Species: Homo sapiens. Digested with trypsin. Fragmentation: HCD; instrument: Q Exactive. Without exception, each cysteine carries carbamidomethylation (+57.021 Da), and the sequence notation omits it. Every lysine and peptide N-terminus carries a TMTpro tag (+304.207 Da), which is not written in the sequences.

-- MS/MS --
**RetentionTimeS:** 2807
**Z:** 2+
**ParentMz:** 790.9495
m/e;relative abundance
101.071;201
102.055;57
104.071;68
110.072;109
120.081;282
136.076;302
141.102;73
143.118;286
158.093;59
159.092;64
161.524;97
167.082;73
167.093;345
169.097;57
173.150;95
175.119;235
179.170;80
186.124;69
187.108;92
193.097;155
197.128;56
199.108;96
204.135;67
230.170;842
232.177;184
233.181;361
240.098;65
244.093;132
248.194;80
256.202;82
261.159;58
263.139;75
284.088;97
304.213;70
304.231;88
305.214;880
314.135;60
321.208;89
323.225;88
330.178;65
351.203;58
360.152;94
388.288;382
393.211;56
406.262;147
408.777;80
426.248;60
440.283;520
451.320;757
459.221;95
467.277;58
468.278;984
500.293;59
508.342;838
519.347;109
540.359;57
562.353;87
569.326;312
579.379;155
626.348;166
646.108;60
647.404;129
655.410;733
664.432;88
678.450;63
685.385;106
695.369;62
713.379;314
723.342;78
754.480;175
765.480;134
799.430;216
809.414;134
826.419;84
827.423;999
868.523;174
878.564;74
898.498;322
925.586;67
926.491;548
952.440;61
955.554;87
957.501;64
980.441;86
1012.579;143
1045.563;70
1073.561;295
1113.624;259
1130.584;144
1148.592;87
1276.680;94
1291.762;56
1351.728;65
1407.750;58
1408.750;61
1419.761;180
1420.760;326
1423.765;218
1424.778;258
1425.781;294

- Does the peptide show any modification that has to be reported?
  No.

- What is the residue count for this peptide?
  9 residues long.

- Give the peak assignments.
  451.320 [y1 +K] | 508.342 [y2 +G] | 655.410 [y3 +F] | 754.480 [y4 +V] | 868.523 [y5 +N] | 955.554 [y6 +S] | 1012.579 [y7 +G] | 1113.624 [y8 +T] | 468.278 [b1 +Y] | 569.326 [b2 +T] | 626.348 [b3 +G] | 713.379 [b4 +S] | 827.423 [b5 +N] | 926.491 [b6 +V] | 1073.561 [b7 +F] | 1130.584 [b8 +G] | 426.248 [y5-NH3++] | 695.369 [b4-H2O] | 809.414 [b5-H2O] | 440.283 [a1] | 685.385 [a4] | 799.430 [a5] | 898.498 [a6] | 1045.563 [a7] | 360.152 [TGSN internal] | 120.081 [imm. F] | 136.076 [imm. Y] | 305.214 [intact tag]

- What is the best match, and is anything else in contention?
  YTGSNVFGK [0.99]